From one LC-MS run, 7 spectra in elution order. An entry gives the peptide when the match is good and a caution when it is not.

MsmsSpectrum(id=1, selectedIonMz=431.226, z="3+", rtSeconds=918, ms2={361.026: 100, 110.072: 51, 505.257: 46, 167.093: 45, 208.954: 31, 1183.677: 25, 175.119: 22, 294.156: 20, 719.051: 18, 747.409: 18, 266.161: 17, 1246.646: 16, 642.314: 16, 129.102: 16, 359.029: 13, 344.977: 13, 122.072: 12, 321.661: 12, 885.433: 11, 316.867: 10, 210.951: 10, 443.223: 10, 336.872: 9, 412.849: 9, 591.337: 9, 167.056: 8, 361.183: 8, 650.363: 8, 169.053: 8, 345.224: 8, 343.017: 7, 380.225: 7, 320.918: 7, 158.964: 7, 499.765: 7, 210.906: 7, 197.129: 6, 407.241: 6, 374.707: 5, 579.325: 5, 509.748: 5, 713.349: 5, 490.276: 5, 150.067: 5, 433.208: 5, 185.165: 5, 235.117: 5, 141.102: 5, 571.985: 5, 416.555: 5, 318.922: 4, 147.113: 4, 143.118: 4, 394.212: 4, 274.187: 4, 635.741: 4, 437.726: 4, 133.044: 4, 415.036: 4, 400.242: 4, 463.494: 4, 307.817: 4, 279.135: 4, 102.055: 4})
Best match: H[Carbamidomethyl]VLTAAHC[Carbamidomethyl]AVR
Confidence in the match: 0.55
Other contenders: [Carbamidomethyl]-HVLTAAHC[Carbamidomethyl]AVR [0.15]
Annotated peaks for the first candidate: imm. H at 110.072, imm. C(cam) at 133.044, a1 at 167.093, y1 at 175.119, a2 at 266.161, y2 at 274.187, b2 at 294.156, y5^2 at 321.661, y3 at 345.224, b7^2 at 394.212, b3 at 407.241, y8^2 at 443.223, b4-H2O at 490.276, y9^2 at 499.765, y4 at 505.257, b9^2 at 509.748, b5 at 579.325, y5 at 642.314, b6 at 650.363, y6 at 713.349, y8 at 885.433

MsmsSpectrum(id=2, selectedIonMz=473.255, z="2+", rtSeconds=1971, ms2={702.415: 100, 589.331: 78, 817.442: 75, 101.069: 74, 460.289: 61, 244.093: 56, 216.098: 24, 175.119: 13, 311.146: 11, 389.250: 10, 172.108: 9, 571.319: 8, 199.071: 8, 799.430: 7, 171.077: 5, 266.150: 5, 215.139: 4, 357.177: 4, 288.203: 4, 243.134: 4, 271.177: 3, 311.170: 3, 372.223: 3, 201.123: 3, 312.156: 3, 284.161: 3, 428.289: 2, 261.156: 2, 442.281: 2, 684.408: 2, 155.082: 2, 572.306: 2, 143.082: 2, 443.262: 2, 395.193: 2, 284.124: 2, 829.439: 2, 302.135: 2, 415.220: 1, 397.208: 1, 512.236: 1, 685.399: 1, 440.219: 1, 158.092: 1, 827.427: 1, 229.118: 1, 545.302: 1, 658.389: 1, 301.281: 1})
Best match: [Carbamidomethyl]-ADLEATLR
Confidence in the match: 0.85
Other contenders: none found
Annotated peaks: y1-NH3 at 158.092, y1 at 175.119, int DL-CO at 201.123, int TL at 215.139, a2 at 216.098, int DL at 229.118, int LE at 243.134, b2 at 244.093, y2-NH3 at 271.177, int EAT-H2O at 284.124, y2 at 288.203, int EAT at 302.135, b3 at 357.177, y3-NH3 at 372.223, y3 at 389.250, int LEAT at 415.220, y4-H2O at 442.281, y4-NH3 at 443.262, y4 at 460.289, y5-H2O at 571.319, y5-NH3 at 572.306, y5 at 589.331, y6-H2O at 684.408, y6 at 702.415, y7-H2O at 799.430, y7 at 817.442

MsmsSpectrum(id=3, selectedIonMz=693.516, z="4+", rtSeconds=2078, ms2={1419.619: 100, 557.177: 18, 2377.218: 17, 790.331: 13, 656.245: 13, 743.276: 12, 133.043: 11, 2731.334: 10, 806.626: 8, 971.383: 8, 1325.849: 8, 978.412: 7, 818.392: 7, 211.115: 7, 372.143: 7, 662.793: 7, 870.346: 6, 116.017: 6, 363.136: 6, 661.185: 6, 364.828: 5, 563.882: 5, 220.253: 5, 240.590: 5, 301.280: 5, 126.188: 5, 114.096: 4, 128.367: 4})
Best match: HGDSC[Carbamidomethyl]VSSSDC[Carbamidomethyl]C[Carbamidomethyl]PGTWC[Carbamidomethyl]H[Carbamidomethyl]TYANR
Confidence in the match: 0.35
Other contenders: none found
Annotated peaks: imm. C(cam) at 133.043, b7-H2O^2 at 363.136, b7^2 at 372.143, b5 at 557.177, b6 at 656.245, b7 at 743.276, y12^2 at 790.331, y6 at 818.392, y13^2 at 870.346, y15^2 at 971.383, y7 at 978.412, y11 at 1419.619

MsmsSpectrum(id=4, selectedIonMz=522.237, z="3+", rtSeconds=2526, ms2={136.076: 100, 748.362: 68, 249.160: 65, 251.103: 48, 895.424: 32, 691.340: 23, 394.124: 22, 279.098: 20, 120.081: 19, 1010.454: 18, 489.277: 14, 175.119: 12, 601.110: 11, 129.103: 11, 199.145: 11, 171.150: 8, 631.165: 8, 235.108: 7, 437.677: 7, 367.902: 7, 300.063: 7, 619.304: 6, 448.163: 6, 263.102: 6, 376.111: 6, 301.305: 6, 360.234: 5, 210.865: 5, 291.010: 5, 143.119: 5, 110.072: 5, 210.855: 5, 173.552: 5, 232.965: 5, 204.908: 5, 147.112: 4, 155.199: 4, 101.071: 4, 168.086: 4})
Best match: YIDYDFGSDEK[Carbamidomethyl]R
Confidence in the match: 0.70
Other contenders: YIDYDFGSDE[Carbamidomethyl]KR [0.05]
Annotated peaks for the first candidate: imm. F at 120.081, imm. Y at 136.076, y1 at 175.119, int DF-CO at 235.108, a2 at 249.160, int DY-CO at 251.103, int DF at 263.102, int DY at 279.098, y2 at 360.234, int DYD at 394.124, y3 at 489.277, y5 at 691.340, y6 at 748.362, y7 at 895.424, y8 at 1010.454

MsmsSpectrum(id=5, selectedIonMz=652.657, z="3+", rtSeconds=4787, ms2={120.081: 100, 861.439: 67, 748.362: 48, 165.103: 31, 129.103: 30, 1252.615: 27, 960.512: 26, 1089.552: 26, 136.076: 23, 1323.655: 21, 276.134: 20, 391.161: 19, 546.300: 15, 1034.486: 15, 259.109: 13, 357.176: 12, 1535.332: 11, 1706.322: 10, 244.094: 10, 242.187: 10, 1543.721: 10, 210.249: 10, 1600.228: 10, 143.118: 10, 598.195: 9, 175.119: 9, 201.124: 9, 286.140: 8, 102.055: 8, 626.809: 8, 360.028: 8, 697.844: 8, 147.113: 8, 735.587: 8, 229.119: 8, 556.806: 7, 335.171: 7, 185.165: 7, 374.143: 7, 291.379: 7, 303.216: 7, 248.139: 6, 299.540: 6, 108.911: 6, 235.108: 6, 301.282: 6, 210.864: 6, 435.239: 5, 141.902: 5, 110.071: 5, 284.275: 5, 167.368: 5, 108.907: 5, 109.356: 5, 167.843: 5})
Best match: FQDLGAAYEVLSDNEKR as its M+1 isotope
Confidence in the match: 0.99
Other contenders: none found
Annotated peaks: imm. E at 102.055, imm. F at 120.081, imm. Y at 136.076, y1 at 175.119, int LS at 201.124, int DL at 229.119, int AY at 235.108, int QD at 244.094, a2 at 248.139, b2-NH3 at 259.109, b2 at 276.134, int DLG at 286.140, y2 at 303.216, int QDL at 357.176, b3 at 391.161, y4 at 546.300, y10^2 at 626.809, y12^2 at 697.844, y6 at 748.362, y7 at 861.439, y8 at 960.512, y9 at 1089.552, y10 at 1252.615, y11 at 1323.655

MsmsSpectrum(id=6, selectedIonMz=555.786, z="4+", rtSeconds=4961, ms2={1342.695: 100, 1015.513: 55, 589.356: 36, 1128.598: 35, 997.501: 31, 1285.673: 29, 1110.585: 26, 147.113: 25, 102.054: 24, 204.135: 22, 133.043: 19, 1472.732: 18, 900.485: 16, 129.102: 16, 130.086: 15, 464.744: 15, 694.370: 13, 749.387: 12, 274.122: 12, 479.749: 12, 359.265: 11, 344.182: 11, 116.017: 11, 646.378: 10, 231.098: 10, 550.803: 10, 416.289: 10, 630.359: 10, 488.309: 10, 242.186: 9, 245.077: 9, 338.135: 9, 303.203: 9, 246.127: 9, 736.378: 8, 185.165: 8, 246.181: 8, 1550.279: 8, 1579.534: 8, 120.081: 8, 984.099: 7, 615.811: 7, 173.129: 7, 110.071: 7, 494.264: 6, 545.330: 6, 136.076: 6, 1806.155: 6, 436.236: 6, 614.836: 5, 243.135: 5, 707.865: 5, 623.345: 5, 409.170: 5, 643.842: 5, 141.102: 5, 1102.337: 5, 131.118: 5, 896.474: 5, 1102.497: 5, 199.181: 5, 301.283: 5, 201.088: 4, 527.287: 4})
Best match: LC[Carbamidomethyl]IH[Carbamidomethyl]LPHSLVDEC[Carbamidomethyl]TELVK
Confidence in the match: 0.55
Other contenders: [Carbamidomethyl]-LC[Carbamidomethyl]IHLPHSLVDEC[Carbamidomethyl]TELVK [0.15]
Annotated peaks for the first candidate: imm. E at 102.054, imm. H at 110.071, y1-H2O at 129.102, y1-NH3 at 130.086, imm. C(cam) at 133.043, y1 at 147.113, int TE at 231.098, int EL at 243.135, int DE at 245.077, a2 at 246.127, y2 at 246.181, b2 at 274.122, int TEL at 344.182, y3 at 359.265, b7^2 at 464.744, y4 at 488.309, y5 at 589.356, b5 at 694.370, b12^2 at 736.378, y6 at 749.387, b8-H2O at 997.501, b8 at 1015.513, b9-H2O at 1110.585, b9 at 1128.598, b11 at 1342.695

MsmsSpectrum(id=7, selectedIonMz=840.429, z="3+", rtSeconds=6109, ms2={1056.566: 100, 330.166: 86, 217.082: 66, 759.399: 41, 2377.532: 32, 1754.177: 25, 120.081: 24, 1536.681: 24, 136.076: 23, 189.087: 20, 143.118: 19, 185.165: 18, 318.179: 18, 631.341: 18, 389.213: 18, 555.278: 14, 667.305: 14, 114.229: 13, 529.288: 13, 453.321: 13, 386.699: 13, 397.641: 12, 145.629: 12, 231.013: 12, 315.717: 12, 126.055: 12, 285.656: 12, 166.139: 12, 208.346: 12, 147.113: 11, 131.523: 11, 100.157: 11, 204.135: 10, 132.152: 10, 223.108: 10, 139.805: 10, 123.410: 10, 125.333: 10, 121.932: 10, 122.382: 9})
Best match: no reliable match

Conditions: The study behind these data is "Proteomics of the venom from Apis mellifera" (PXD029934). The biological material was derived from Apis mellifera. Proteo-transcriptomic and comparative genomic study of the origin of bee venom genes across hymenopteran genomes. This dataset holds a single shotgun proteomics run of crude honeybee venom used to validate transcriptome-predicted venom proteins. Sample details: material: crude venom. Proteins were cut into peptides with trypsin. Instrument: Q Exactive HF-X.